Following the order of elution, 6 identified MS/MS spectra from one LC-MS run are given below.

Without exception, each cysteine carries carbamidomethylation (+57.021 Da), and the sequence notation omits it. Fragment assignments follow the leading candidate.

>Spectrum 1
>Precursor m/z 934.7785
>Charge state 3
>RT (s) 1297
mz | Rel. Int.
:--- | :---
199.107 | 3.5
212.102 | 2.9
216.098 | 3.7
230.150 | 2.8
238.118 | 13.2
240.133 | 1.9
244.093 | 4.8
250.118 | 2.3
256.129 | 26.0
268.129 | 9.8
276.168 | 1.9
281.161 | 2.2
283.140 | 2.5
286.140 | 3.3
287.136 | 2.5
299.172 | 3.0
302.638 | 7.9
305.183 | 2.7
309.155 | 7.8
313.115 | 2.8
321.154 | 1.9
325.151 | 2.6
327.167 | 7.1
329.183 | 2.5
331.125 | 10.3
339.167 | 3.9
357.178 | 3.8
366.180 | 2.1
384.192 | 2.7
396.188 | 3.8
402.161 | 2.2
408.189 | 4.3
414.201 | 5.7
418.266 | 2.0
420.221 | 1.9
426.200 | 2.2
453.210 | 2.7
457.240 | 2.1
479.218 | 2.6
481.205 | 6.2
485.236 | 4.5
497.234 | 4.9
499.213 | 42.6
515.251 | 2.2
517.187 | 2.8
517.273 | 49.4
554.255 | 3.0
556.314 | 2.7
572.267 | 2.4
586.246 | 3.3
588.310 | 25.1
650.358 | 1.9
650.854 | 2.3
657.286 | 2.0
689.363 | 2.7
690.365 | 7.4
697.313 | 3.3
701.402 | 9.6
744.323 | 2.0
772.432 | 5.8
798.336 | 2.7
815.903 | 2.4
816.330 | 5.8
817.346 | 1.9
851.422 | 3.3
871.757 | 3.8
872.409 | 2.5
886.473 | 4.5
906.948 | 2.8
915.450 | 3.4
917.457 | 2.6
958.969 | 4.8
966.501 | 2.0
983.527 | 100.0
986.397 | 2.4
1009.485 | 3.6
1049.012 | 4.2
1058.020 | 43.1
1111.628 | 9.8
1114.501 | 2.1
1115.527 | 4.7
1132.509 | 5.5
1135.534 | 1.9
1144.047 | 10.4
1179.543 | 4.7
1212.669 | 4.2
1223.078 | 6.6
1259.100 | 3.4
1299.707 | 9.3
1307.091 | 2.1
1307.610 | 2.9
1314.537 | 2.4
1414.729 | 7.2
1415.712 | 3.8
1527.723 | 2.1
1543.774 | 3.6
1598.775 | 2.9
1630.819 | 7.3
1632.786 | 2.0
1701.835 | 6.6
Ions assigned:
199.11 → int(PT)
212.10 → int(PN)
216.10 → int(SQ)
230.15 → int(TK)
238.12 → int(SPA-H2O)
244.09 → int(AGD)
256.13 → int(SPA)
268.13 → b3-H2O
276.17 → y2
283.14 → int(PNA)
286.14 → b3
287.14 → int(SQA)
299.17 → int(NAL)
327.17 → int(PASA)
329.18 → a4
331.13 → int(SAGD)
339.17 → b4-H2O
357.18 → b4
414.20 → int(PTSQ)
420.22 → y4
426.20 → b5-H2O
485.24 → int(PTSQA)
497.23 → b6-H2O
499.21 → int(PASAGD)
515.25 → b6
517.27 → y5
554.26 → b7-H2O
556.31 → y11++
572.27 → b7
588.31 → y6
650.36 → y13++
650.85 → y13++ isotope
701.40 → y7
772.43 → y8
815.90 → y16++
851.42 → y17++
886.47 → y9
906.95 → y18-NH3++
915.45 → y18++
958.97 → y19++
966.50 → y10-NH3
983.53 → y10
1009.49 → y20++
1049.01 → y21-H2O++
1058.02 → y21++
1111.63 → y11
1115.53 → y22++
1135.53 → y23-NH3++
1144.05 → y23++
1212.67 → y12
1223.08 → y25++
1299.71 → y13
1414.73 → y14
1543.77 → y15
1630.82 → y16
1701.84 → y17
Candidate: TSPASAGDPTSQASEDSTKPNALAPGSTR isolated at M+1 [confident, 99%]
Formula: C113H185N35O48

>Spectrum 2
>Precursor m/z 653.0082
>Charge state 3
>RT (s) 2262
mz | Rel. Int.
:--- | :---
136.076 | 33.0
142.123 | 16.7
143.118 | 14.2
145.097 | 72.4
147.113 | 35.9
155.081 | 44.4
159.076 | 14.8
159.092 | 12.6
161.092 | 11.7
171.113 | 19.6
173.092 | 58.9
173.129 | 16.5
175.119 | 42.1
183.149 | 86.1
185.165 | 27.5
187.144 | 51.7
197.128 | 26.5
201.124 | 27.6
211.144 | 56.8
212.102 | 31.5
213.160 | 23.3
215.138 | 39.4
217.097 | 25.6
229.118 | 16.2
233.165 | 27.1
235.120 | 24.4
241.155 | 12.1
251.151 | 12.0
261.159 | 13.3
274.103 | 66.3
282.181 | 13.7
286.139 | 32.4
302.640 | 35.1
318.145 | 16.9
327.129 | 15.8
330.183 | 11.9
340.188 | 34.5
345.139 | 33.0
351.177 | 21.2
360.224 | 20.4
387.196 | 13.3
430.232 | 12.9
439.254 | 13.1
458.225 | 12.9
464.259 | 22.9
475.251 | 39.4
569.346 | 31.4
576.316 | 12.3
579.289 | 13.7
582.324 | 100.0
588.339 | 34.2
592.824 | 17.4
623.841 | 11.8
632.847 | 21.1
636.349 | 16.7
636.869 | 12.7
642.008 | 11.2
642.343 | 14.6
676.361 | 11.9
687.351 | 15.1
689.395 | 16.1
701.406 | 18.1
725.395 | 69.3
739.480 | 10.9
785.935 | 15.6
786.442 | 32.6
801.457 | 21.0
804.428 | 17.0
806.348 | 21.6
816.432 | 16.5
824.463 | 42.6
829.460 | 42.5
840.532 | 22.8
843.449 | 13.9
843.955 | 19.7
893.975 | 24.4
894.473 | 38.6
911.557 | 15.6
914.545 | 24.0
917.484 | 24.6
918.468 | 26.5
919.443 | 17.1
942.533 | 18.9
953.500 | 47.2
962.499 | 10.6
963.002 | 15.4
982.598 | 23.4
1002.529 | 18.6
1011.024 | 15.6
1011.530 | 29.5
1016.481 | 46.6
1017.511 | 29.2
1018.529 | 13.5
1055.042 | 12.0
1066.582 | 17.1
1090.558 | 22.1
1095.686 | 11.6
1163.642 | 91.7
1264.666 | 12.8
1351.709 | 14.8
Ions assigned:
145.10 → a2
147.11 → y1
155.08 → b2-H2O
173.09 → b2
212.10 → b3-H2O
274.10 → int(TGD)
286.14 → int(GDL)
327.13 → b4-H2O
340.19 → int(PLE)
345.14 → b4
360.22 → y3
430.23 → a5
439.25 → int(PLEV)
458.23 → b5
475.25 → y4
576.32 → int(PLEVH)
582.32 → y10++
588.34 → y5
623.84 → y11-H2O++
632.85 → y11++
676.36 → y12++
689.40 → int(PLEVHI)
725.40 → y6
824.46 → y7
953.50 → y8
1066.58 → y9
1163.64 → y10
1351.71 → y12
Candidate: ATGDLFSTPLEVHIDNVK isolated at M+1 [confident, 99%]
Formula: C87H138N22O29

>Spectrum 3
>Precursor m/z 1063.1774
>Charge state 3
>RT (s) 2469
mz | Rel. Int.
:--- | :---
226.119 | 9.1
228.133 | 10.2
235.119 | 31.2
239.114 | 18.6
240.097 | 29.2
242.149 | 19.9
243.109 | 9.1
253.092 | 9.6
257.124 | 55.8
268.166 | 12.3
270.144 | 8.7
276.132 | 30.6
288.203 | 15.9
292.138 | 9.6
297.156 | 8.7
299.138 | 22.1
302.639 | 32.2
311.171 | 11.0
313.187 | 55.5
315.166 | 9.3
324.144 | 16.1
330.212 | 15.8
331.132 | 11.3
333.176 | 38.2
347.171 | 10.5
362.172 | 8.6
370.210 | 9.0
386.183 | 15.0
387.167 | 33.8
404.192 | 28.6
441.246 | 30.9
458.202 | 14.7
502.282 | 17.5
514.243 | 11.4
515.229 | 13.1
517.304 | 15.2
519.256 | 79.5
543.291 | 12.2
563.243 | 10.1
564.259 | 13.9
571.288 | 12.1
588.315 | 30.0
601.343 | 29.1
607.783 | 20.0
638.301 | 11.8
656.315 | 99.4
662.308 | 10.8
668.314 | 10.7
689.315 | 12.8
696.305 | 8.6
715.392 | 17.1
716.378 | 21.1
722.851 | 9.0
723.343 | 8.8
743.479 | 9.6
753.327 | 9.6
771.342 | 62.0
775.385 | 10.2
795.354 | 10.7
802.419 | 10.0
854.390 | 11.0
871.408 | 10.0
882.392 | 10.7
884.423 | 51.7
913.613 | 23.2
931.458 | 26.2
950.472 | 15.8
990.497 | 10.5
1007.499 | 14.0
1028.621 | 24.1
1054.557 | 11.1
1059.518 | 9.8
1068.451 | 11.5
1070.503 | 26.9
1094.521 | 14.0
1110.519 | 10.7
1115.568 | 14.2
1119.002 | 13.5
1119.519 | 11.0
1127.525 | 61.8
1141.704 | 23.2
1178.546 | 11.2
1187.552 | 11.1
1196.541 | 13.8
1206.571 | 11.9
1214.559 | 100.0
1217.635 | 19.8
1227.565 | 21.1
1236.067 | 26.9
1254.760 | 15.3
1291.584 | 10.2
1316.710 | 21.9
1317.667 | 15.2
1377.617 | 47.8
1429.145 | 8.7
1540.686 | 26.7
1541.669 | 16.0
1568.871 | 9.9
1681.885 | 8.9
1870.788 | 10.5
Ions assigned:
226.12 → int(QP)
235.12 → int(PH)
242.15 → int(LQ)
253.09 → int(DH)
257.12 → int(QQ)
268.17 → int(GPL)
276.13 → int(QF)
292.14 → int(PHG)
313.19 → b3
315.17 → y3-H2O
324.14 → int(HW)
333.18 → y3
370.21 → int(LQQ)
404.19 → int(QQF)
441.25 → b4
519.26 → y4
564.26 → y9++
571.29 → b5-NH3
588.32 → b5
601.34 → int(PHGPLV)
607.78 → y10++
638.30 → y5-H2O
656.32 → y5
689.32 → y11++
716.38 → b6
753.33 → y6-H2O
771.34 → y6
884.42 → y7
950.47 → b8
1007.50 → b9
1070.50 → y8
1119.00 → y19++
1127.53 → y9
1178.55 → y20-H2O++
1187.55 → y20++
1196.54 → y10-H2O
1214.56 → y10
1217.64 → b11
1227.57 → y21-NH3++
1236.07 → y21++
1291.58 → y22-NH3++
1316.71 → b12
1377.62 → y11
1429.15 → y24-NH3++
1540.69 → y12
1870.79 → y15
Candidate: ALQQFQPHGPLVNSEYYSGWLDHWGEK isolated at M+1 [confident, 99%]
Formula: C148H204N38O42

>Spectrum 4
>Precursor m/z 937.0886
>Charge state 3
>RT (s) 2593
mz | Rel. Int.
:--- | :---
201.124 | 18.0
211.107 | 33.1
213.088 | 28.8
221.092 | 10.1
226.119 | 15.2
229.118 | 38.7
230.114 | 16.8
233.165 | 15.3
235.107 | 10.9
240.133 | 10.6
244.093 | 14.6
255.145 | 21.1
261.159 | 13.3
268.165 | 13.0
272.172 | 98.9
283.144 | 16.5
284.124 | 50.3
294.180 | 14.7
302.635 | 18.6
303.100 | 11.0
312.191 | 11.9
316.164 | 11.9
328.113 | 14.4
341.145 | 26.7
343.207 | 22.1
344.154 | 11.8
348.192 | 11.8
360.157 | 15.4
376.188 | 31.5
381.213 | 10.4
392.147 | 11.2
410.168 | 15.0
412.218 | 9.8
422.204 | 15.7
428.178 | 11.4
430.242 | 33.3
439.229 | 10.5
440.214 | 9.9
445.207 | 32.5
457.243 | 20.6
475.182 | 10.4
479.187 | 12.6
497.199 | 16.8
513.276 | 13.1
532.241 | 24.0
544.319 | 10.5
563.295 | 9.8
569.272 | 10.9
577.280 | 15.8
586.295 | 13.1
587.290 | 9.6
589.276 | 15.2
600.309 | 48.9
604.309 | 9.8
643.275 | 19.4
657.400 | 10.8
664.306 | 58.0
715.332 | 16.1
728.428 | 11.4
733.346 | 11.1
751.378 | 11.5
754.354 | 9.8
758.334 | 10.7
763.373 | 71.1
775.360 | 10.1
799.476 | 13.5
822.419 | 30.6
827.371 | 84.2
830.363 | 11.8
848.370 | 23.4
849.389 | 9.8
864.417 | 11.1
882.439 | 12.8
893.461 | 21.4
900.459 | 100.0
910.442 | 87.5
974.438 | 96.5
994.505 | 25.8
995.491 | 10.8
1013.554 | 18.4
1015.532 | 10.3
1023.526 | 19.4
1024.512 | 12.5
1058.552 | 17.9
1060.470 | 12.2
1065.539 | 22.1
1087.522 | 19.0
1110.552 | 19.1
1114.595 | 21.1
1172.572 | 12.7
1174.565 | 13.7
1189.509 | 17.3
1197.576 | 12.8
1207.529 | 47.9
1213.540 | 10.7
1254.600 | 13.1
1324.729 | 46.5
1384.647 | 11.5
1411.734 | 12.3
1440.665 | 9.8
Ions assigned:
244.09 → int(ADG)
255.15 → y2-NH3
272.17 → y2
284.12 → int(PAD)
316.16 → a4
328.11 → int(DPD)
341.15 → int(PADG)
343.21 → y3
344.15 → b4
348.19 → int(SLF)
360.16 → int(PDF)
392.15 → int(FED)
428.18 → int(PADGS)
430.24 → y4
439.23 → b5-H2O
440.21 → b5-NH3
457.24 → b5
475.18 → int(DPDF)
513.28 → y5-CH4SO
577.28 → y5
586.30 → b6-H2O
587.29 → b6-NH3
600.31 → y6-CH4SO
604.31 → b6
643.28 → int(PDFPAD)
664.31 → y6
715.33 → b7-H2O
733.35 → b7
763.37 → y7-CH4SO
827.37 → y7
830.36 → b8-H2O
848.37 → b8
910.44 → y8-CH4SO
974.44 → y8
1023.53 → y9-CH4SO
1060.47 → b10
1087.52 → y9
1110.55 → y10-CH4SO
1174.57 → y10
1189.51 → b11-H2O
1207.53 → b11
1440.67 → y14-CH4SO
Candidate: GTGQLFEDPDFPADGSSLFYSM[+15.9949]SAPR isolated at M+1 [confident, 99%]
Formula: C124H178N30O43S

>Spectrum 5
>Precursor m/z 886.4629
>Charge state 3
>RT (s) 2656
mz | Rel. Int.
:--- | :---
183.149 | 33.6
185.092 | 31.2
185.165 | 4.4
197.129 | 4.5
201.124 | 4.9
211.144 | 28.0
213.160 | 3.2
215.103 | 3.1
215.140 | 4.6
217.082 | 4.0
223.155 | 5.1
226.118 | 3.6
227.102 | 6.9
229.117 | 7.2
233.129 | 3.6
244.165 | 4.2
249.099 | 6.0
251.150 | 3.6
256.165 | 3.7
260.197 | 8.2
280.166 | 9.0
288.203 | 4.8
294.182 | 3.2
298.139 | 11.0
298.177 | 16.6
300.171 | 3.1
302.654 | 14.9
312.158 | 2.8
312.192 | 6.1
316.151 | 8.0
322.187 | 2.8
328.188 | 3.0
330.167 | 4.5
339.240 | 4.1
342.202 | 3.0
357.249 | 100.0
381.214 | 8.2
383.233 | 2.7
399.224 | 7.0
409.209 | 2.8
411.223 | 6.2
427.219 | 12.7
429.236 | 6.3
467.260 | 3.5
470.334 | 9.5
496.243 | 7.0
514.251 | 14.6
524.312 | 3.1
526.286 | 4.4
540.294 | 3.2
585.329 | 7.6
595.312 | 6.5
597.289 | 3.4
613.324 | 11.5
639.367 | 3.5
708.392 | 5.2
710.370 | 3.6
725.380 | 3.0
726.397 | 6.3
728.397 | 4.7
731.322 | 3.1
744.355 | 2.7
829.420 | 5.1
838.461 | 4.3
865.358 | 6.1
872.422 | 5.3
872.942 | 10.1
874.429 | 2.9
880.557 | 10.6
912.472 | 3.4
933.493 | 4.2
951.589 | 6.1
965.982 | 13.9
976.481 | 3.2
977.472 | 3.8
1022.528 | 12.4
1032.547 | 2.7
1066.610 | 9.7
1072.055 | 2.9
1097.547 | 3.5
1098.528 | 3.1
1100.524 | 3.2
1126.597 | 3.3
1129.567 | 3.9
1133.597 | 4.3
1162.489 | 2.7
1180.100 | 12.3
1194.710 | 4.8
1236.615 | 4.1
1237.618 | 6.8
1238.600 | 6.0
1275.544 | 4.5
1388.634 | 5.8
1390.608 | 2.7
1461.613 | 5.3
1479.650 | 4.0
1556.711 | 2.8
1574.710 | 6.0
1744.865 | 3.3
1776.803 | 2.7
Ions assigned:
183.15 → int(PL-CO)
185.09 → b2
185.17 → int(VL-CO)
197.13 → int(LT-H2O)
211.14 → int(PL)
213.16 → int(VL)
215.10 → int(DV)
215.14 → int(LT)
217.08 → int(TD)
227.10 → int(PE)
260.20 → y2
280.17 → b3-H2O
294.18 → int(PLT-H2O)
298.14 → int(APE)
298.18 → b3
300.17 → int(LW)
312.19 → int(PLT)
316.15 → int(TDV)
328.19 → int(DVL)
330.17 → int(LTD)
339.24 → y3-H2O
357.25 → y3
381.21 → b4-H2O
399.22 → b4
411.22 → int(PEAL)
427.22 → int(PLTD)
429.24 → int(LTDV)
470.33 → y4
496.24 → b5-H2O
514.25 → b5
526.29 → int(PLTDV)
595.31 → b6-H2O
613.32 → b6
639.37 → y12-H2O++
708.39 → b7-H2O
726.40 → b7
728.40 → y13++
829.42 → y15++
872.94 → y16++
880.56 → y8
912.47 → b8
951.59 → y9
965.98 → y17++
1022.53 → y18++
1066.61 → y10
1072.06 → y19++
1129.57 → y20++
1180.10 → y21++
1194.71 → y11
1236.62 → y22++
1744.87 → y16
1776.80 → b16
Candidate: SPLTDVLWSSDCTKDAPEALIPIK isolated at M+1 [probable, 90%]
Formula: C118H190N28O39S

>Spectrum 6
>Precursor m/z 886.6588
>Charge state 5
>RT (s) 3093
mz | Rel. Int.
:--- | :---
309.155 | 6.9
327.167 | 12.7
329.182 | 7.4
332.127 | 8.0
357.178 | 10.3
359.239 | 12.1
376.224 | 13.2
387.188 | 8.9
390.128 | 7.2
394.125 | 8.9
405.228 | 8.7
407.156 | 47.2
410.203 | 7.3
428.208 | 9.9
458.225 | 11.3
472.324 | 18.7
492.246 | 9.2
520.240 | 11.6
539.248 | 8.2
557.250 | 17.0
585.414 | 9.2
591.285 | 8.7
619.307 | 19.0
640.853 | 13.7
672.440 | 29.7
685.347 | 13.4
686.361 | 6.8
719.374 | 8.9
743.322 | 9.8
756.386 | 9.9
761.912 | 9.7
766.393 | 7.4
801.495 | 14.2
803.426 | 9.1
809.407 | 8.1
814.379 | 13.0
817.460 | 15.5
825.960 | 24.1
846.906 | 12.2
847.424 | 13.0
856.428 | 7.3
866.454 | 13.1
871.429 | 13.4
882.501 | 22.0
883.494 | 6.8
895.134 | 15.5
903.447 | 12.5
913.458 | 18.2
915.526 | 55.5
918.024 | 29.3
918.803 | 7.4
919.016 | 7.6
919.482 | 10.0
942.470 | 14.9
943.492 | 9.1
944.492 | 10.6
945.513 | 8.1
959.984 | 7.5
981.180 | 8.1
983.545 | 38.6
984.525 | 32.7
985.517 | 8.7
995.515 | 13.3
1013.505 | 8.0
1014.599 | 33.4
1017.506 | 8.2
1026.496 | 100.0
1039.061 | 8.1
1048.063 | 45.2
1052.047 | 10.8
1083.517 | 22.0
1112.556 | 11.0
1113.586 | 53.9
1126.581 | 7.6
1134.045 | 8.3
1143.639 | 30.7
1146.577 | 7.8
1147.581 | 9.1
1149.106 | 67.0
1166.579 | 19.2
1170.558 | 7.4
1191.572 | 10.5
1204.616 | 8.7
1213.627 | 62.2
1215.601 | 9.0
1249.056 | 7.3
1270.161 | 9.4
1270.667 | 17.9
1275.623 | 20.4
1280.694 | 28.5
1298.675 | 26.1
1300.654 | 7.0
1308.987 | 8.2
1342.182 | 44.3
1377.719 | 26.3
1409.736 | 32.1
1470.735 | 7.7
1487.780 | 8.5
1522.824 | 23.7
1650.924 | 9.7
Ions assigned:
309.16 → int(PQT-H2O)
327.17 → int(PQT)
329.18 → int(ASGL)
332.13 → int(EAM)
357.18 → int(QDI)
359.24 → y3
376.22 → b3
387.19 → int(SGLE)
407.16 → int(YQD)
472.32 → y4
520.24 → int(YQDI)
585.41 → y5
619.31 → b5
640.85 → y11++
672.44 → y6
761.91 → y13++
766.39 → y20+++
801.50 → y7
803.43 → b7
809.41 → y21+++
817.46 → y14-NH3++
825.96 → y14++
882.50 → y15++
895.13 → y24+++
915.53 → y8
918.02 → y16++
918.80 → y25+++
983.55 → y17++
1014.60 → y9
1039.06 → y18-H2O++
1048.06 → y18++
1113.59 → y19++
1143.64 → y10
1149.11 → y20++
1204.62 → y21-H2O++
1213.63 → y21++
1270.16 → y22++
1270.67 → y22++ isotope
1280.69 → y11
1298.68 → y23++
1342.18 → y24++
1377.72 → y25++
1409.74 → y12
1470.74 → y26++
1487.78 → b13
1522.82 → y13
1650.92 → y14
Candidate: IVYQDIAKPQTTEWASGLEAMEMALKIEHEVNESILALR isolated at M+2 [confident, 98%]
Formula: C196H316N50O62S2

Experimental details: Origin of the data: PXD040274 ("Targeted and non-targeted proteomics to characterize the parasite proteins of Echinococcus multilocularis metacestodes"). The sample is from Echinococcus multilocularis. Vesicle tissue lysed in 8 M urea, reduced, alkylated, short SDS-PAGE, lane cut into five slices, in-gel trypsin digestion; nanoLC C18 40-min gradient on Q Exactive, data-dependent top-10 label-free acquisition. Conditions of this sample: material: metacestode vesicle tissue; method: nanoLC C18, Q Exactive, data-dependent label-free. Peptides were produced with trypsin as the protease. Fragmentation was done with HCD.